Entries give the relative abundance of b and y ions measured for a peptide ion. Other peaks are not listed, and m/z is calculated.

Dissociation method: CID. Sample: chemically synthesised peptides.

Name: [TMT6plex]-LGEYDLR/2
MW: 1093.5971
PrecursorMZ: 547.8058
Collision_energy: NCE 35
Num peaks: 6
175.119 3 y1
288.203 83 y2
529.318 4 b3
566.293 2 y4
807.409 100 b5
920.493 2 b6

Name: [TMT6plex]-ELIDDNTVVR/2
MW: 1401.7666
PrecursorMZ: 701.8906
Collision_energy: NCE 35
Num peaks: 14
359.213 30 b1
373.256 2 y3
472.297 27 b2
474.303 4 y4
585.381 21 b3
588.346 100 y5
815.435 73 b5
818.400 15 y7
929.478 5 b6
931.484 17 y8
1030.525 7 b7
1044.568 25 y9
1129.594 8 b8
1228.662 17 b9

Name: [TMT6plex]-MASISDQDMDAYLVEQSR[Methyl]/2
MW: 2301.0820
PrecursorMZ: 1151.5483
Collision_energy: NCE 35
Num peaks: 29
361.211 10 b1
404.225 10 y3
432.248 14 b2
519.280 27 b3
533.268 8 y4
632.364 29 b4
719.396 12 b5
745.420 15 y6
834.423 96 b6
835.870 34 y14²⁺
908.484 11 y7
962.481 18 b7
979.521 100 y8
1077.508 76 b8
1094.548 14 y9
1208.549 9 b9
1225.588 56 y10
1323.576 76 b10
1340.615 15 y11
1394.613 16 b11
1468.674 48 y12
1557.676 13 b12
1583.701 12 y13
1670.760 38 b13
1769.829 11 b14
1783.817 6 y15
1870.849 11 y16
1898.871 5 b15
1941.886 10 y17

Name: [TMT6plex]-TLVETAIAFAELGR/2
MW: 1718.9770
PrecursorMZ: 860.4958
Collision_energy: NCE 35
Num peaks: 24
331.218 27 b1
345.224 19 y3
444.302 45 b2
474.267 4 y4
543.370 45 b3
545.304 10 y5
672.413 55 b4
692.373 23 y6
763.410 45 y7
773.461 31 b5
844.498 40 b6
876.494 33 y8
947.531 40 y9
957.582 50 b7
1028.619 51 b8
1048.579 86 y10
1175.687 17 b9
1177.621 100 y11
1246.724 13 b10
1276.690 75 y12
1375.767 22 b11
1389.774 53 y13
1488.851 3 b12
1545.873 7 b13

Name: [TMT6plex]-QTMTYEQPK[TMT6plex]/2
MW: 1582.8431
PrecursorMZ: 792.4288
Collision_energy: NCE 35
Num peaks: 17
358.229 24 b1
376.276 16 y1
459.276 16 b2
473.328 100 y2
563.294 1 y7²⁺
590.317 22 b3
601.387 16 y3
691.365 27 b4
730.430 17 y4
854.428 21 b5
893.493 21 y5
983.471 54 b6
994.541 31 y6
1111.529 72 b7
1125.581 16 y7
1208.582 3 b8
1226.629 34 y8

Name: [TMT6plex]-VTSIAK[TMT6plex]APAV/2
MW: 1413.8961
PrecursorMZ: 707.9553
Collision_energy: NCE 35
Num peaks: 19
286.176 3 y3
329.239 13 b1
357.213 1 y4
430.286 6 b2
517.318 11 b3
529.852 59 b6²⁺
543.840 2 y9²⁺
565.371 100 b7²⁺
613.897 8 b8²⁺
630.402 17 b4
649.416 39 b9²⁺
701.440 3 b5
714.471 7 y5
785.508 22 y6
898.592 7 y7
985.624 10 y8
1058.697 6 b6
1086.672 28 y9
1129.734 10 b7

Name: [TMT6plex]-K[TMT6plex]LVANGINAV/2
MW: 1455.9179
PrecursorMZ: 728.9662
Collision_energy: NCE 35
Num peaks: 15
303.166 1 y3
473.272 1 y5
492.834 10 b5²⁺
521.345 10 b6²⁺
577.887 16 b7²⁺
587.315 6 y6
634.908 99 b8²⁺
658.352 2 y7
670.427 100 b9²⁺
700.512 15 b2
799.581 8 b3
870.504 6 y9
984.661 3 b5
1041.682 2 b6
1154.766 5 b7

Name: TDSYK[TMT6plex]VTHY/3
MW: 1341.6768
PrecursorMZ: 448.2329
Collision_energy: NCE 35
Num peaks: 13
182.081 3 y1
217.082 22 b2
304.114 3 b3
319.140 2 y2
412.721 13 b5²⁺
420.188 14 y3
438.761 41 y5²⁺
462.255 3 b6²⁺
519.256 15 y4
520.292 17 y6²⁺
563.808 100 y7²⁺
581.309 10 b8²⁺
621.322 14 y8²⁺

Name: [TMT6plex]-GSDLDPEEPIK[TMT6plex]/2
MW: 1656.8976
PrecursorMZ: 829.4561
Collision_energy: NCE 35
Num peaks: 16
374.224 1 b2
376.276 9 y1
489.360 22 y2
586.413 27 y3
602.335 4 b4
686.364 2 y10²⁺
715.455 8 y4
717.362 100 b5
814.414 1 b6
941.551 88 y6
943.457 7 b7
1056.578 3 y7
1072.500 13 b8
1169.552 11 b9
1282.636 5 b10
1371.720 3 y10

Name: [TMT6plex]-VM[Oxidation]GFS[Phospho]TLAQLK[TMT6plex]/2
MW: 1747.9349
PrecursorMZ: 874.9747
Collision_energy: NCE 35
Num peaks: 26
329.239 22 b1
376.276 80 y1
401.273 2 y5²⁺
451.797 1 y6²⁺
476.274 12 b2
489.360 54 y2
533.295 14 b3
535.296 2 y7²⁺
608.831 3 y8²⁺
617.418 56 y3
637.341 3 y9²⁺
680.364 25 b4
688.456 80 y4
710.859 5 y10²⁺
801.540 39 y5
847.362 29 b5
902.587 100 y6
948.410 1 b6
1061.494 17 b7
1069.586 26 y7
1132.531 25 b8
1216.654 2 y8
1260.590 24 b9
1273.675 21 y9
1373.674 36 b10
1420.711 17 y10

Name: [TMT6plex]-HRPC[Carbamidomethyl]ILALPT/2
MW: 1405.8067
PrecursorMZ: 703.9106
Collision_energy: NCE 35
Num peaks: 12
217.118 7 y2
330.202 1 y3
447.253 1 b5²⁺
503.795 8 b6²⁺
523.330 2 b2
539.313 48 b7²⁺
595.855 100 b8²⁺
644.381 9 b9²⁺
1006.582 2 b6
1040.592 1 y9
1077.619 7 b7
1190.703 28 b8